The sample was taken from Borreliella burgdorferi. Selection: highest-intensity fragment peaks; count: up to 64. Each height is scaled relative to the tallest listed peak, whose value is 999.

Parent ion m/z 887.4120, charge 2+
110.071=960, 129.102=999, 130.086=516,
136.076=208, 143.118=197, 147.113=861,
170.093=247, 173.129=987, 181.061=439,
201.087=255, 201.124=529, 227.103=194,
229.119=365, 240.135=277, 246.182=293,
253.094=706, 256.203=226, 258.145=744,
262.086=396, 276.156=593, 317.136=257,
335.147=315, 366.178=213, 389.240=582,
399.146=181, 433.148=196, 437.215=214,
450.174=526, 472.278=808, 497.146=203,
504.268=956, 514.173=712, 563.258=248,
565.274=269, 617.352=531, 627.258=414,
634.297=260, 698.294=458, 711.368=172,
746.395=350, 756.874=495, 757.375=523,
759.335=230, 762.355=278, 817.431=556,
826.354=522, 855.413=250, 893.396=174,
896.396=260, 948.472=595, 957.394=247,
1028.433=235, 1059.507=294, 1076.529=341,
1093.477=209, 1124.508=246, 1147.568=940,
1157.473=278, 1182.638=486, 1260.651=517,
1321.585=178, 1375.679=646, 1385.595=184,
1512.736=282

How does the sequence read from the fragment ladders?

Precursor record: m/z 887.4120 | charge 2+ | neutral mass 1772.809 Da.

For the y series, read from the C-terminus and start from water plus a proton (19.018):
y1 147.113: +128.095 = K
y2 276.156: +129.043 = E
y3 389.240: +113.084 = L/I
y4 504.268: +115.028 = D
y5 617.352: +113.084 = L/I
y6 746.395: +129.043 = E
y7 817.431: +71.036 = A
y8 948.472: +131.041 = M
y9 1076.529: +128.057 = Q
y10 1147.568: +71.039 = A
y11 1260.651: +113.083 = L/I
y12 1375.679: +115.028 = D
y13 1512.736: +137.057 = H
What is left from the last y ion to MH+: 261.08 = perhaps C(+57.02) + T, or M(+15.99) + N (order unknown)

Here is the b series, read from the N-terminus and starting from a proton (1.007):
b2 262.086: +261.079 = perhaps C(+57.02) + T, or M(+15.99) + N (order unknown)
b3 399.146: +137.060 = H
b4 514.173: +115.027 = D
b5 627.258: +113.085 = L/I
b6 698.294: +71.036 = A
b7 826.354: +128.060 = Q
b8 957.394: +131.040 = M
b9 1028.433: +71.039 = A
b10 1157.473: +129.040 = E
b12 1385.595: +228.122 = perhaps D + L/I, or E + V (order unknown)
Going from the last b ion to the whole peptide (MH+ minus water): 370.21 = a gap that this step does not resolve

That gives (261.079 Da)HDLAQMAELDLEK; these steps do not settle the rest. Each L may be isoleucine.

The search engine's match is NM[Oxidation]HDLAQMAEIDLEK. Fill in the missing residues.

Gap 261.079 -> NM[Oxidation] (261.078)
Whole peptide: calculated 1772.807 Da, measured 1772.809.

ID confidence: 0.99
Peak identities:
- y1-H2O, 129.102
- imm. H, 110.071
- y4, 504.268
- y10, 1147.568
- y1, 147.113
- y2-H2O, 258.145
- b4, 514.173
- int HD, 253.094
- y12, 1375.679
- y8, 948.472
- y2, 276.156
- y3, 389.240
- y7, 817.431
- y5, 617.352
- int DL-CO, 201.124
- b4-CH4SO, 450.174
- y13 2+ M+1, 757.375
- b7, 826.354
- y11, 1260.651
- y1-NH3, 130.086
- y13 2+, 756.874
- b6, 698.294
- b5, 627.258
- b2, 262.086
- int DL, 229.119
- y6, 746.395
- y9, 1076.529
- b3-CH4SO, 335.147
- y9-NH3, 1059.507
- y13, 1512.736
- b10, 1157.473
- b7-CH4SO, 762.355
- b6-CH4SO, 634.297
- int AE, 201.087
- parent-CH4SO 2+, 855.413
- b5-CH4SO, 563.258
- b8, 957.394
- b9, 1028.433
- int HDLA, 437.215
- int HDL, 366.178
- b10-CH4SO, 1093.477
- b4-NH3, 497.146
- b12, 1385.595
- b3, 399.146
- b12-CH4SO, 1321.585
- b8-CH4SO, 893.396